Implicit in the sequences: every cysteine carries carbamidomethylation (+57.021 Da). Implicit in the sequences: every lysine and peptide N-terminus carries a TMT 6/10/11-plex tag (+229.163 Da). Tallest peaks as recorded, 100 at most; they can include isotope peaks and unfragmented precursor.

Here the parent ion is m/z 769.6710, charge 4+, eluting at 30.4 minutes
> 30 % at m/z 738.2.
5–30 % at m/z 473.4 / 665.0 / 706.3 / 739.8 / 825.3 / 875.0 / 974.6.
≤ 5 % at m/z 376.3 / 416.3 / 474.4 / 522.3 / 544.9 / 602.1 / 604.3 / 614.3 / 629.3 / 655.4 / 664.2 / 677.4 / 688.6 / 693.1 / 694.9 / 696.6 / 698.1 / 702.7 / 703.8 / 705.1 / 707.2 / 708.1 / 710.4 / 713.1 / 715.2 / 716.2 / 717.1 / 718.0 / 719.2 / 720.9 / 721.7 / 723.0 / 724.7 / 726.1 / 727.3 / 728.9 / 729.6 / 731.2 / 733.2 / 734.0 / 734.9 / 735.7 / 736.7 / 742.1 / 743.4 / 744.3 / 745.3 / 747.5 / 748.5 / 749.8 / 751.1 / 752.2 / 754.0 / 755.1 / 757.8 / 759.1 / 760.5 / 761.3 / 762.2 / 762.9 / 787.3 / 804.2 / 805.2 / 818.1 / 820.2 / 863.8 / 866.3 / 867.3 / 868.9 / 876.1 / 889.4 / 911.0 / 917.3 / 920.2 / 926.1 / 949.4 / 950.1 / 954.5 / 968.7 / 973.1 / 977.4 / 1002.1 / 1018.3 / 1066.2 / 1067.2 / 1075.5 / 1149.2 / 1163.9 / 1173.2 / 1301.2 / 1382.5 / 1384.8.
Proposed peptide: ASTDNSPSSKAEDAPAKEEPK
Confidence: 0.90
Other possibilities: none found
Mass error: +0.2 ppm; Bonds covered: 3 of 20; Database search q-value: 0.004; Organism: Homo sapiens
Ions assigned: {"473.4": "y2", "875.0": "b13++", "757.8": "y15+++", "474.4": "y2 isotope"}

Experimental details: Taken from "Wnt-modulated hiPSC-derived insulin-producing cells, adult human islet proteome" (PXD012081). The sample derives from Homo sapiens. Sample conditions: run type: fraction series; material: hiPSC-derived pancreatic endocrine cells and adult pancreatic islets (mixed in TMT pool); extract: basic pH reversed-phase peptide fraction. The protease used was trypsin. MS2 spectra: CID, acquired on Orbitrap Fusion. Expect fragment mass errors of up to 0.5 m/z.